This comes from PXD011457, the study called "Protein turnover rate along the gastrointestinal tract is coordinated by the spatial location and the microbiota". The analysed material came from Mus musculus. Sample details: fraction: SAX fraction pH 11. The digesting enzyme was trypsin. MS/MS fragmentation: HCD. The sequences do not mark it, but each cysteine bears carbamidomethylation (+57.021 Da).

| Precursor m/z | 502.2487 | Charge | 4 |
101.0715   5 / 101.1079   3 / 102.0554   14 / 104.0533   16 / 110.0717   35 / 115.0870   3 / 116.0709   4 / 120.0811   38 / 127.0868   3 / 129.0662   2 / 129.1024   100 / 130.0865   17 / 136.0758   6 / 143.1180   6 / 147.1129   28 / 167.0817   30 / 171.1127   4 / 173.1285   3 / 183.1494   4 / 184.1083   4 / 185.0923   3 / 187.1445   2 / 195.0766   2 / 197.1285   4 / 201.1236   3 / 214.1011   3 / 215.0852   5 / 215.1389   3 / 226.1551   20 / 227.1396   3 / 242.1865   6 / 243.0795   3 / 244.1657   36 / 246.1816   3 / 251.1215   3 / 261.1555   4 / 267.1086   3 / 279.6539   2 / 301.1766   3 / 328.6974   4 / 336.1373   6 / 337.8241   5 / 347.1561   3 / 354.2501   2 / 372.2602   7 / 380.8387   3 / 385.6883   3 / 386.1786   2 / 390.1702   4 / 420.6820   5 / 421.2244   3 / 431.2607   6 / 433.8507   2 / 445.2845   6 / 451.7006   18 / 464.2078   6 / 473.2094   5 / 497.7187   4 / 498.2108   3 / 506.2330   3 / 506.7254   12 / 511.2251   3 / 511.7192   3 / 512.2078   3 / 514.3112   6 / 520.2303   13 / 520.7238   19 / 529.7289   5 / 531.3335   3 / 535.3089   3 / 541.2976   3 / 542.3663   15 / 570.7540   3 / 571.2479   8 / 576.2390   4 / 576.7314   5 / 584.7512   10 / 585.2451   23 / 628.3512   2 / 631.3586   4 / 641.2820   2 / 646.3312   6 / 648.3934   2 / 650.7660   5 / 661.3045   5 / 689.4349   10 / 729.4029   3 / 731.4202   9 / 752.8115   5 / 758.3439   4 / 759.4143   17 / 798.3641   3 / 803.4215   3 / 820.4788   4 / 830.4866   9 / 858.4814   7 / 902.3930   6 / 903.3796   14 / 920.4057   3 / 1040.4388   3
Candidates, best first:
1. QMNQRFDHEMFGLKPK	0.90
Mods: none
Elemental formula: C88H136N26O24S2
From protein: Flavin-containing monooxygenase 5 (Fmo5, P97872)
Protein positions: 260-275
Protein's organism: Mus musculus
Observed mass: 2004.966 Da
Residues whose order the peaks leave open: Q1-D7, H8-E9, G12-L13
Annotated peaks:
129.1024 y1-H2O
120.0811 immonium F
244.1657 y2
110.0717 immonium H
147.1129 y1
585.2451 b9-NH3++
226.1551 y2-H2O
520.7238 b8-NH3++
451.7006 b7-H2O++
130.0865 y1-NH3
104.0533 immonium M
542.3663 y5
903.3796 b7-NH3
102.0554 immonium E
520.2303 b8-H2O++
689.4349 y6
584.7512 b9-H2O++
372.2602 y3
336.1373 int. MFG
902.3930 b7-H2O
242.1865 int. LK
143.1180 int. GL-CO
101.0715 a1
752.8115 b12-NH3++
650.7660 b10-NH3++
820.4788 y7
171.1127 int. GL
1040.4388 b8-NH3
243.0795 b2-NH3
920.4057 b7
267.1086 int. HE
227.1396 y2-NH3
101.1079 immonium K
641.2820 b5-NH3
354.2501 y3-H2O